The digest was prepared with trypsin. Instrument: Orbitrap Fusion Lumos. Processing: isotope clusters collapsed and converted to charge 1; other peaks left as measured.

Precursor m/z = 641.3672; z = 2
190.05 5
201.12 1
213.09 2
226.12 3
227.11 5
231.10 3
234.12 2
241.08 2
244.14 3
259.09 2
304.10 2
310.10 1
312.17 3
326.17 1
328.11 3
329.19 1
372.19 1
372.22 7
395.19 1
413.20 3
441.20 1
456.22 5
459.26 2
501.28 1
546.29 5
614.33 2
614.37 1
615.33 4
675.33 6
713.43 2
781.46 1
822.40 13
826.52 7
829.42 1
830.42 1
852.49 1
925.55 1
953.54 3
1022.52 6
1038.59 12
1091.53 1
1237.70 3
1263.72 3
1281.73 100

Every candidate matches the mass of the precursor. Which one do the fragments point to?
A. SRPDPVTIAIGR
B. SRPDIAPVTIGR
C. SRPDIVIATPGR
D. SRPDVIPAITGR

Option C, SRPDIVIATPGR.

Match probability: 0.99
Assigned peaks:
ion	m/z
b2-17	227.11
b2	244.14
y3-17	312.17
PDI internal	326.17
y3	329.19
b4	456.22
y5	501.28
y6	614.37
y7	713.43
b7	781.46
y8	826.52
b8	852.49
a9	925.55
b9	953.54
y10	1038.59
prec	1281.73